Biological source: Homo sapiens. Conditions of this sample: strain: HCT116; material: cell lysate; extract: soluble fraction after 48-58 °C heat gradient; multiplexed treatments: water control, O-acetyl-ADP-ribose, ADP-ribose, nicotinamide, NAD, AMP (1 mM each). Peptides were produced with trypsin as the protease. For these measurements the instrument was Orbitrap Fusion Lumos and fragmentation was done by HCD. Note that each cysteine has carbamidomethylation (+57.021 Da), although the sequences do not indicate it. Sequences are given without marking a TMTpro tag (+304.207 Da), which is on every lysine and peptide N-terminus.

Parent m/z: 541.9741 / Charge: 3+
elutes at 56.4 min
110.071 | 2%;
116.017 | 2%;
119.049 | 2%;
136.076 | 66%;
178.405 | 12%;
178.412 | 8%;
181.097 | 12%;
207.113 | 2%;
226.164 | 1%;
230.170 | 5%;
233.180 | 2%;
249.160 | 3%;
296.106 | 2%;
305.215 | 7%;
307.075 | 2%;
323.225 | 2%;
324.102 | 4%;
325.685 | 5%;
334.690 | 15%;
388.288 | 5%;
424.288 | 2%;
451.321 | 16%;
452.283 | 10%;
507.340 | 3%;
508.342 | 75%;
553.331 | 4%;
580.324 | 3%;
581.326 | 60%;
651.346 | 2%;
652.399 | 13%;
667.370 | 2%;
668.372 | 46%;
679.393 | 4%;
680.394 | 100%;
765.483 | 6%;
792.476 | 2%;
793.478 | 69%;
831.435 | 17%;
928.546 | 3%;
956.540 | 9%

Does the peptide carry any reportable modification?
None to report.

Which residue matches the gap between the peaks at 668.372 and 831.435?
A gap of 163.063 fits tyrosine (Y), residue mass 163.063.

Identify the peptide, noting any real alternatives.
- FEVLYCGK [99%]

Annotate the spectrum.
451.321 is y(1), 226.164 is y(1)^2+, 508.342 is y(2), 668.372 is y(3), 334.690 is y(3)^2+, 831.435 is y(4), 452.283 is b(1), 581.326 is b(2), 680.394 is b(3), 793.478 is b(4), 956.540 is b(5), 651.346 is y(3)-NH3, 424.288 is a(1), 553.331 is a(2), 652.399 is a(3), 765.483 is a(4), 928.546 is a(5), 296.106 is YC-CO internal, 324.102 is YC internal, 136.076 is imm(Y), 305.215 is intact tag